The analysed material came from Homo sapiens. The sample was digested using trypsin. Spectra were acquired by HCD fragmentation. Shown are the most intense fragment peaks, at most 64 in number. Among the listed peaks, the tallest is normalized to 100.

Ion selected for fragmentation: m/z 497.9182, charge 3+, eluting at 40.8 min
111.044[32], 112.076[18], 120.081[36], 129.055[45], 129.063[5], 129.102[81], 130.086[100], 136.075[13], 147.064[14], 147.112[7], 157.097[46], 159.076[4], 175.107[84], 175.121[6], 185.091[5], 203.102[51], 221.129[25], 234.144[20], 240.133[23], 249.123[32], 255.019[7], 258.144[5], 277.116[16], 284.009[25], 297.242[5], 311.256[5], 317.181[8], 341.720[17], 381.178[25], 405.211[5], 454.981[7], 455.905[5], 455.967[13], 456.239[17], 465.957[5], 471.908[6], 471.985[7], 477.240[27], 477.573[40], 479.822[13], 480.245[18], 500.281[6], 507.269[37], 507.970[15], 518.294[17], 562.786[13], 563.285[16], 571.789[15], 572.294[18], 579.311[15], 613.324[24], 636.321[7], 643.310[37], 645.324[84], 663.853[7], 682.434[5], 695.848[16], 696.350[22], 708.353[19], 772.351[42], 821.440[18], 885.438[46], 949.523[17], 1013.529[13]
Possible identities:
  TTFEKLEYVM(+15.99)SK	99%
Monoisotopic mass: 1490.7327 Da
Bond coverage: 11 of 11
Protein's organism: Homo sapiens
Observed mass: 1490.733 Da
Residues the ladder does not order: none
Fragment matches:
111.044[32] <none>, 112.076[18] <none>, 120.081[36] <immonium F>, 129.055[45] <none>, 129.063[5] <none>, 129.102[81] <y1-H2O>, 130.086[100] <y1-NH3>, 136.075[13] <immonium Y>, 147.064[14] <none>, 147.112[7] <y1>, 157.097[46] <none>, 159.076[4] <none>, 175.107[84] <a2>, 175.121[6] <none>, 185.091[5] <b2-H2O>, 203.102[51] <b2>, 221.129[25] <internal TF-CO>, 234.144[20] <y2>, 240.133[23] <internal EK-H2O>, 249.123[32] <internal TF>, 255.019[7] <none>, 258.144[5] <internal EK>, 277.116[16] <internal FE>, 284.009[25] <none>, 297.242[5] <none>, 311.256[5] <none>, 317.181[8] <y3-CH4SO>, 341.720[17] <none>, 381.178[25] <y3>, 405.211[5] <internal FEK>, 454.981[7] <none>, 455.905[5] <none>, 455.967[13] <none>, 456.239[17] <none>, 465.957[5] <none>, 471.908[6] <none>, 471.985[7] <none>, 477.240[27] <none>, 477.573[40] <none>, 479.822[13] <none>, 480.245[18] <y4>, 500.281[6] <none>, 507.269[37] <y8++>, 507.970[15] <none>, 518.294[17] <internal FEKL>, 562.786[13] <y9-H2O++>, 563.285[16] <y9-H2O++ 13C>, 571.789[15] <y9++>, 572.294[18] <y9++ 13C>, 579.311[15] <y5-CH4SO>, 613.324[24] <y10-CH4SO++>, 636.321[7] <y10-H2O++>, 643.310[37] <y5>, 645.324[84] <y10++>, 663.853[7] <y11-CH4SO++>, 682.434[5] <none>, 695.848[16] <y11++>, 696.350[22] <y11++ 13C>, 708.353[19] <y6-CH4SO>, 772.351[42] <y6>, 821.440[18] <y7-CH4SO>, 885.438[46] <y7>, 949.523[17] <none>, 1013.529[13] <y8>